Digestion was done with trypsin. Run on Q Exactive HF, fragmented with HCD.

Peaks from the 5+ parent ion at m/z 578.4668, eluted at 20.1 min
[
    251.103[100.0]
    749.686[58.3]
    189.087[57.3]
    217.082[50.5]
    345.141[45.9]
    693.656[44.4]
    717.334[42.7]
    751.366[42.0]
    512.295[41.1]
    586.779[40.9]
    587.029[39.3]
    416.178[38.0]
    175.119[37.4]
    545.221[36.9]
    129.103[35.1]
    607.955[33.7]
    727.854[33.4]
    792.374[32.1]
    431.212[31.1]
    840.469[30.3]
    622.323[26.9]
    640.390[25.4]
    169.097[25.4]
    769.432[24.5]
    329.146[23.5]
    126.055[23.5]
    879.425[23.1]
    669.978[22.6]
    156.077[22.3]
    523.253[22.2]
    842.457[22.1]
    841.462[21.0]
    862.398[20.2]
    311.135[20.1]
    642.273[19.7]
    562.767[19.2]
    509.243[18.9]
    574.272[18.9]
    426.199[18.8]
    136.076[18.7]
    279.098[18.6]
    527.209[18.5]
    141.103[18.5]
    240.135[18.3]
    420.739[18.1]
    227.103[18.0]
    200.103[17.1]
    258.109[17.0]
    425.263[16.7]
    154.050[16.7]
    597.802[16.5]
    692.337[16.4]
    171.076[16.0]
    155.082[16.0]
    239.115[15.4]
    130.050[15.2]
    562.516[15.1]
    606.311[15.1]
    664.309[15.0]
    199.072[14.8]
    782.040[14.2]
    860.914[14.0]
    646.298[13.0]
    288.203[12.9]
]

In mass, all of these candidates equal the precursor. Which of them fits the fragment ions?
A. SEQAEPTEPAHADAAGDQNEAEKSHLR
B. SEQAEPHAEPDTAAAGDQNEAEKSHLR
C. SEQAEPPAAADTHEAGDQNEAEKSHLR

C (SEQAEPPAAADTHEAGDQNEAEKSHLR). Matched b and y ions per candidate: 19 for A, 19 for B and 25 for C.

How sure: secure, 99%
Labelled peaks: 141.103 (int PA-28) | 169.097 (int PA) | 175.119 (y1) | 189.087 (a2) | 199.072 (b2-18) | 200.103 (int QA) | 217.082 (b2) | 227.103 (int EP) | 239.115 (int TH) | 240.135 (int PAA) | 258.109 (int EQ) | 288.203 (y2) | 311.135 (int EQA-18) | 329.146 (int EQA) | 345.141 (b3) | 416.178 (b4) | 420.739 (y7^2) | 425.263 (y3) | 426.199 (int QAEP) | 512.295 (y4) | 523.253 (int PPAAAD) | 527.209 (b5-18) | 545.221 (b5) | 574.272 (y15^3) | 597.802 (y10-17^2) | 606.311 (y10^2) | 607.955 (y16^3) | 640.390 (y5) | 642.273 (b6) | 646.298 (y17^3) | 669.978 (y18^3) | 692.337 (y12^2) | 693.656 (y19^3) | 717.334 (y20^3) | 727.854 (y13^2) | 749.686 (y21^3) | 769.432 (y6) | 782.040 (y22^3) | 792.374 (y14^2) | 840.469 (y7)
Probable co-eluting peptide: DYQELM[Oxidation]NTK/2 at m/z 579.26, with 279.098 (b2) | 509.243 (y4) | 622.323 (y5) | 751.366 (y6) | 879.425 (y7)